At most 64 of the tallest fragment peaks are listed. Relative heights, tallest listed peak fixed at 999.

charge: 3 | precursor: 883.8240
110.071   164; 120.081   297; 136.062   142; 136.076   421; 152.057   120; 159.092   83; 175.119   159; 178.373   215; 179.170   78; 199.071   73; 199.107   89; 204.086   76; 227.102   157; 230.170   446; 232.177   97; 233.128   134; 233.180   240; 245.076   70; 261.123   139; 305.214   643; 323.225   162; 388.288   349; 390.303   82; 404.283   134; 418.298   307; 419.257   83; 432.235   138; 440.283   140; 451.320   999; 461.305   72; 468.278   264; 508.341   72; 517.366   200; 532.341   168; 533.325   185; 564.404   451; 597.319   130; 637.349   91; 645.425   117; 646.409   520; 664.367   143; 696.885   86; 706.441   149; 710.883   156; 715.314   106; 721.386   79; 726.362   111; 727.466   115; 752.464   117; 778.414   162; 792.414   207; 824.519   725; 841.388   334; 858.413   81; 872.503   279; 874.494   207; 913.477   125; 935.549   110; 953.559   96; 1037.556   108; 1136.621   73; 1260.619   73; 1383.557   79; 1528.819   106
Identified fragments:
ion	m/z
y1	451.320
y2	564.404
y3	727.466
y4	824.519
y5	953.559
b1	468.278
b2	597.319
b3	726.362
b4	841.388
b5++	637.349
b6++	710.883
b7++	792.414
b9++	913.477
y5-H2O	935.549
a1	440.283
immonium F	120.081
immonium Y	136.076
whole tag	305.214
Call: (+304.21)-YEEDK(+304.21)FYLEPYLK(+304.21)
How sure: 0.99
Close rivals: n/a
Molecular formula: C108[13C]21H192N18[15N]6O34
Matched intensity: 44%
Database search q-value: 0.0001
From protein: Cytochrome b-c1 complex subunit 7 (Uqcrb, Q9D855)
Precursor neutral mass: 2648.450 Da
Order not shown by the fragments: none

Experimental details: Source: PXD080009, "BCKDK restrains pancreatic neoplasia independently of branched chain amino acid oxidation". The sample was obtained from Mus musculus. Sample conditions: material: pancreas tissue; extract: phosphopeptide enrichment (Fe-NTA). Digestion of the proteins employed trypsin. The measurements used Orbitrap Fusion Lumos as the mass spectrometer and HCD for fragmentation.